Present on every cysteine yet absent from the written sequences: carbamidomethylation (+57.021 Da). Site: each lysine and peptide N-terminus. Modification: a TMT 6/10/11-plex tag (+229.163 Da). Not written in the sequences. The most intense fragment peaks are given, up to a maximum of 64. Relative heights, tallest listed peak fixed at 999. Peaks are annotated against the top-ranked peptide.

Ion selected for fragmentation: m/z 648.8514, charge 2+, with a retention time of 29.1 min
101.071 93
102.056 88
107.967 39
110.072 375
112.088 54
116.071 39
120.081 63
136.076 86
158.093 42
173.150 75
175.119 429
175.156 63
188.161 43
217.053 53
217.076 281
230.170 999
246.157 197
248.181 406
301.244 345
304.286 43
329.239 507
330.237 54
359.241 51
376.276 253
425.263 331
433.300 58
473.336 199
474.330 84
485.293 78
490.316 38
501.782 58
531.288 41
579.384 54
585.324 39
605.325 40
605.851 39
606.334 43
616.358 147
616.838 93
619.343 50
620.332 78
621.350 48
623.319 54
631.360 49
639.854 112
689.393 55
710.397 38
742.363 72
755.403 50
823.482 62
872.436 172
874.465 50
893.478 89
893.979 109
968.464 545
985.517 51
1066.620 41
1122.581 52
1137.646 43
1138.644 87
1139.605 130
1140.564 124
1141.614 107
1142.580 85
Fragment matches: 175.12 -> y(1), 425.26 -> y(3), 742.36 -> y(6), 968.46 -> y(8), 329.24 -> b(1), 872.44 -> b(6), 985.52 -> b(7), 1122.58 -> b(8), 158.09 -> y(1)-NH3, 301.24 -> a(1), 639.85 -> precursor-H2O²⁺, 102.06 -> immonium E, 110.07 -> immonium H, 112.09 -> immonium R-NH3, 230.17 -> tag ion
Best candidate: VPEMADLHR
ID confidence: highly likely, 90%
PTMs: only the fixed ones; Formula: C53[13C]4H94N15[15N]O16S; Mass error: +1.8 ppm; Bonds covered: 5 of 8; Observed mass: 1295.688 Da; Order not shown by the fragments: P2-E3, M4-D6

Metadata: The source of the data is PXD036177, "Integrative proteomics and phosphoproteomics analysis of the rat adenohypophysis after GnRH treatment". Sample: Rattus norvegicus. Sample details: material: adenohypophysis; multiplexed conditions: negative control and GnRH (gonadorelin) treated. Digested with trypsin. Mass spectrometer Q Exactive HF, fragmentation HCD.